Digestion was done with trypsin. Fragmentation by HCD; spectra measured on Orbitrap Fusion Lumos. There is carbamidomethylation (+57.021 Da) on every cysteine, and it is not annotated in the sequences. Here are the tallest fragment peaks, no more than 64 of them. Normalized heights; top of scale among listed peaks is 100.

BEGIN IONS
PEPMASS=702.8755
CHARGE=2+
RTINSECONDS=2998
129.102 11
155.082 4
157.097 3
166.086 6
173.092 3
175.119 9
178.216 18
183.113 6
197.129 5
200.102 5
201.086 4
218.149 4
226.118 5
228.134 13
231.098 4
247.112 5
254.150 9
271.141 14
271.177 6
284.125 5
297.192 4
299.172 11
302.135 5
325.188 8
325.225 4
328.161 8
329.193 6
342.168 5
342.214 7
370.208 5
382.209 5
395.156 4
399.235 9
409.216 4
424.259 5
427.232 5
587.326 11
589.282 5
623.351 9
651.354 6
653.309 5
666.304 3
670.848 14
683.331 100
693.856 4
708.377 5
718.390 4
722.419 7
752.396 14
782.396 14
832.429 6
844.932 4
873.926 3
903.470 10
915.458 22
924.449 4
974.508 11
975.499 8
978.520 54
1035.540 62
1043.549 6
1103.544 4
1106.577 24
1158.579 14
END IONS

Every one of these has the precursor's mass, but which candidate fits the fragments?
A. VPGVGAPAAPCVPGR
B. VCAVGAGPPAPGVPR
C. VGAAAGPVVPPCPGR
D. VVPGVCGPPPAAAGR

C, sequence VGAAAGPVVPPCPGR. A count of matched b and y ions gives 4 for A, 1 for B, 14 for C and 1 for D.

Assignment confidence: confident, 99%
Annotation: 175.119 (y(1)), 329.193 (y(3)), 683.331 (y(6)), 782.396 (y(7)), 978.520 (y(9)), 1035.540 (y(10)), 1106.577 (y(11)), 157.097 (b(2)), 228.134 (b(3)), 299.172 (b(4)), 370.208 (b(5)), 427.232 (b(6)), 623.351 (b(8)), 722.419 (b(9)), 666.304 (y(6)-NH3), 409.216 (b(6)-H2O), 129.102 (a(2)), 271.177 (a(4)), 342.214 (a(5)), 399.235 (a(6)), 155.082 (internal-GP), 197.129 (internal-PV), 200.102 (internal-GAA), 226.118 (internal-AGP), 254.150 (internal-GPV), 271.141 (internal-GAAA), 325.188 (internal-AGPV)